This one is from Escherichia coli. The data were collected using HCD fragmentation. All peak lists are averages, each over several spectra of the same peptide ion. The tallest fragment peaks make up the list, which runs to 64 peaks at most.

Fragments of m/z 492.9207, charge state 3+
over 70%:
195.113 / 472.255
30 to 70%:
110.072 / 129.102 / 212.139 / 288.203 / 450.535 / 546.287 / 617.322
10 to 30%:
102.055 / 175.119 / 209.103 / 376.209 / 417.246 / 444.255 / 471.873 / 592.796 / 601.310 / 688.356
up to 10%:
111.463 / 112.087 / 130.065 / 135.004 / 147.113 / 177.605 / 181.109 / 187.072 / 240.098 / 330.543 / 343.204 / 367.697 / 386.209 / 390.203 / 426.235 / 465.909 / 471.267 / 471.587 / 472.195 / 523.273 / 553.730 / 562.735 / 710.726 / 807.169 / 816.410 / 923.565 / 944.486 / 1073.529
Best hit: KM[Oxidation]KEQQAAEELR (confidence 0.99)
Mods: oxidation on M2; Chemical formula: C60H105N19O22S; Monoisotopic mass: 1475.7402 Da; Protein: Tol-Pal system protein TolA (tolA, P19934); Location: 82-93; Organism: Escherichia coli
What each peak is:
  212.14 b2-CH4SO
  617.32 y5
  546.29 y4
  288.20 y2
  688.36 y6
  601.31 y10++
  175.12 y1
  102.06 Imm-E
  417.25 y3
  592.80 y10-NH3++
  816.41 y7
  1073.53 y9
  386.21 int(KEQ)
  944.49 y8
  471.59 precursor-CH4SO+++
  112.09 Imm-R-NH3